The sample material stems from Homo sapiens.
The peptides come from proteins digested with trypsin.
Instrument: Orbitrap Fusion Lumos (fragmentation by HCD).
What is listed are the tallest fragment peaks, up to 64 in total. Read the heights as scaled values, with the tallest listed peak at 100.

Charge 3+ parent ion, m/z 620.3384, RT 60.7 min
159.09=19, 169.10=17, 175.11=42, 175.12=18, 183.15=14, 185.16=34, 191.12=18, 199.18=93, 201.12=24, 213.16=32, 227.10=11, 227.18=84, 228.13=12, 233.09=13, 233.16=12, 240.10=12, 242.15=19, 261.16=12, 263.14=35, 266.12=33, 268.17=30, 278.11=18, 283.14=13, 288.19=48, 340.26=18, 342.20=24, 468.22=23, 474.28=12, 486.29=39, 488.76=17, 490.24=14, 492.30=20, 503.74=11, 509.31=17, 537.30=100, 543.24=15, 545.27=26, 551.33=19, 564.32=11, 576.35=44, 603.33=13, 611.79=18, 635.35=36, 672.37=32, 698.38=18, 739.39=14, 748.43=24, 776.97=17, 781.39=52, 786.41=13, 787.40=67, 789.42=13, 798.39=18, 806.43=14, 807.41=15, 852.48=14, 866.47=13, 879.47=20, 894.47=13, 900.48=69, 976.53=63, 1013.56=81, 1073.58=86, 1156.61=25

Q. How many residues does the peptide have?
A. Residue count: 16.

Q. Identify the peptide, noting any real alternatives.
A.
#1 YNPAVIQPPMIAEFIR, strong, 90%

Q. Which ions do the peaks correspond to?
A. y1 at 175.12, int PAV at 268.17, b2 at 278.11, int NPA at 283.14, y8^2 at 488.76, int PAVIQ at 509.31, y9^2 at 537.30, b5 at 545.27, y4 at 564.32, y5 at 635.35, y6 at 748.43, b7 at 786.41, y7 at 879.47, y8 at 976.53, y9 at 1073.58

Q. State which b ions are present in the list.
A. b2, b5 and b7.

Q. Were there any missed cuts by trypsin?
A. There are none.

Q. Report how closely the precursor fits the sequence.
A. The calculated value is m/z 620.3343, and the resulting error is +6.6 ppm.